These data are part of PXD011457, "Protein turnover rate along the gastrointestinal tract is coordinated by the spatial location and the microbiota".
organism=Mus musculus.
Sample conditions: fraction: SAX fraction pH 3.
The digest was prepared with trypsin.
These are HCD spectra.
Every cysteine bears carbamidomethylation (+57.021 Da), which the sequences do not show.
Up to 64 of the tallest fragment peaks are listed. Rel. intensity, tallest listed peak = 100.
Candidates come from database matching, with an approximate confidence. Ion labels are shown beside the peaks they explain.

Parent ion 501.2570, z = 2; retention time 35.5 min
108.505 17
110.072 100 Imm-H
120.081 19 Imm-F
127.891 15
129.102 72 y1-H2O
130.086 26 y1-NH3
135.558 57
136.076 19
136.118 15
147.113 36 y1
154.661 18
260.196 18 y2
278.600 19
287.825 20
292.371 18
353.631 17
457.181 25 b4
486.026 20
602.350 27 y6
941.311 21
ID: DFHGLGDLK
Conf.: secure
PTMs: none | Molecular formula: C45H68N12O14 | Monoisotopic mass: 1000.4978 Da | Bond coverage: 4 of 8 | Protein match: Alpha-1,4-N-acetylglucosaminyltransferase (A4gnt, Q14BT6) | Residues: 241-249 | Precursor neutral mass: 1000.499 Da